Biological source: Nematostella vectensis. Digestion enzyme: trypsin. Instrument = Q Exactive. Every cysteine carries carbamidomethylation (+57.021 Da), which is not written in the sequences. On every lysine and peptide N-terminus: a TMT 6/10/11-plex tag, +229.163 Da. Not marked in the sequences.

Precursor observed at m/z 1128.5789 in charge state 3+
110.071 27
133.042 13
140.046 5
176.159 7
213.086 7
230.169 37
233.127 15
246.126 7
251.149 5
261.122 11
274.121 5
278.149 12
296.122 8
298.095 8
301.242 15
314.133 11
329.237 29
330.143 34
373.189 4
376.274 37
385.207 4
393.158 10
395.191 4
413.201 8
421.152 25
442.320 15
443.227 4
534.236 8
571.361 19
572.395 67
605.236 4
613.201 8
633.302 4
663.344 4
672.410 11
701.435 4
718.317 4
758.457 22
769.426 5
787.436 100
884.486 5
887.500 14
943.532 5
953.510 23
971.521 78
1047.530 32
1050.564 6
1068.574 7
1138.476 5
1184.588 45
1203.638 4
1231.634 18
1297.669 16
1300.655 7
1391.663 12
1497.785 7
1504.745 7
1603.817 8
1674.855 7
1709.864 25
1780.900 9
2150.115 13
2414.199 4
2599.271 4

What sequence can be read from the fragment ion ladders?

In neutral form, the 3+ precursor at m/z 1128.5789 has a mass of 3382.715 Da.

y ladder from the C-terminus, baseline water + proton = 19.018:
y1 376.274: +357.256 = K(+229.16)
y3 572.395: +196.121 = possibly P + V
y4 701.435: +129.040 = E
y5 758.457: +57.022 = G
y6 887.500: +129.043 = E
y7 1047.530: +160.030 = C(+57.02)
y8 1184.588: +137.058 = H
y9 1297.669: +113.081 = L/I
y11 1497.785: +200.116 = possibly L/I + S, or T + V
y13 1709.864: +212.079 = possibly D + P
y14 1780.900: +71.036 = A
Subtract the last y ion from the whole peptide (MH+): 1602.82 = an unresolved gap

With a proton (1.007) as the starting point, the b ladder from the N-terminus reads:
b1 329.237: +328.230 = V with the terminal +229.16
b2 442.320: +113.083 = L/I
b3 571.361: +129.041 = E
b4 672.410: +101.049 = T
b5 787.436: +115.026 = D
b6 884.486: +97.050 = P
b7 971.521: +87.035 = S
b8 1068.574: +97.053 = P
b9 1231.634: +163.060 = Y
b10 1391.663: +160.029 = C(+57.02)
b11 1504.745: +113.082 = L/I
b12 1603.817: +99.072 = V
b13 1674.855: +71.038 = A

From these steps alone: VLETDPSPYCLVA(212.079 Da)(200.116 Da)LHCEGE(196.121 Da)K. L stands for leucine or isoleucine, which have the same mass.

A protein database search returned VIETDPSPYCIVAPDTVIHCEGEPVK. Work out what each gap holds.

212.079: PD, 212.080 by calculation
200.116: TV, 200.116 by calculation
196.121: PV, 196.121 by calculation
The whole peptide comes to 3382.719 Da, against 3382.715 measured.

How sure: very strong, 99%
What each peak is:
110.071 H immonium
133.042 C(cam) immonium
213.086 int DP
230.169 intact tag
233.127 int PY-28
246.126 int CI-28
251.149 int IH
261.122 int PY
274.121 int CI
296.122 int TDP-18
298.095 int HC
301.242 a1
314.133 int TDP
329.237 b1
373.189 int CIV
376.274 y1
413.201 int PDTV
421.152 int PYC
442.320 b2
534.236 int PYCI
571.361 b3
572.395 y3
605.236 int PSPYC
633.302 int PYCIV
663.344 int PDTVIH
672.410 b4
701.435 y4
718.317 int PSPYCI
758.457 y5
769.426 b5-18
787.436 b5
884.486 b6
887.500 y6
953.510 b7-18
971.521 b7
1047.530 y7
1050.564 b8-18
1068.574 b8
1184.588 y8
1203.638 a9
1231.634 b9
1297.669 y9
1391.663 b10
1497.785 y11
1504.745 b11
1603.817 b12
1674.855 b13
1709.864 y13
1780.900 y14